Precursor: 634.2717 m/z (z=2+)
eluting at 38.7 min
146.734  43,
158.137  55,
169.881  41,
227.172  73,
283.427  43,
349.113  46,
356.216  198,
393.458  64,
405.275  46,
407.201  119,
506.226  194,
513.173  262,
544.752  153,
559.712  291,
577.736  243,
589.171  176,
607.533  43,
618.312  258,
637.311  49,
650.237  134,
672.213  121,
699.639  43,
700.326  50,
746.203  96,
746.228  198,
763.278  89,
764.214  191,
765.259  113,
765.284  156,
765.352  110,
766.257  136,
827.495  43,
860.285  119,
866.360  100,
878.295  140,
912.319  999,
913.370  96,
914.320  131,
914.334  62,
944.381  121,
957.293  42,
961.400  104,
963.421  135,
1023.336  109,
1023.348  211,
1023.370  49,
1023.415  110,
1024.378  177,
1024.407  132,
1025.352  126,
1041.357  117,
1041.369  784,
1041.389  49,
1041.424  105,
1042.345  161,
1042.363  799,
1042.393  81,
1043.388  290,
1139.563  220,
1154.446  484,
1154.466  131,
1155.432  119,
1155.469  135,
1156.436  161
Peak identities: 407.20 = y3 | 650.24 = y4 | 765.26 = y5 | 912.32 = y6 | 1041.37 = y7 | 1154.45 = y8 | 577.74 = y8++ | 227.17 = b2 | 356.22 = b3 | 618.31 = b5 | 1023.35 = y7-H2O
Candidates: {"ILEFDY[Phospho]EMK": "99%"}
Molecular formula: C55H83N10O20PS | Error: +3.6 ppm | Intensity explained: 35% | Protein: Sister chromatid cohesion protein DCC1 (DSCC1, Q9BVC3) | Protein positions: 197-205 | Protein's organism: Homo sapiens | Observed mass: 1266.529 Da | Order taken from the database: E7-K9

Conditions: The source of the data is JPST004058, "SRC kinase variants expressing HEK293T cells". Species: Homo sapiens. The sample: strain: HEK293T; material: cell lysate; extract: TiO2 phosphopeptide enrichment. The proteins underwent trypsin digestion.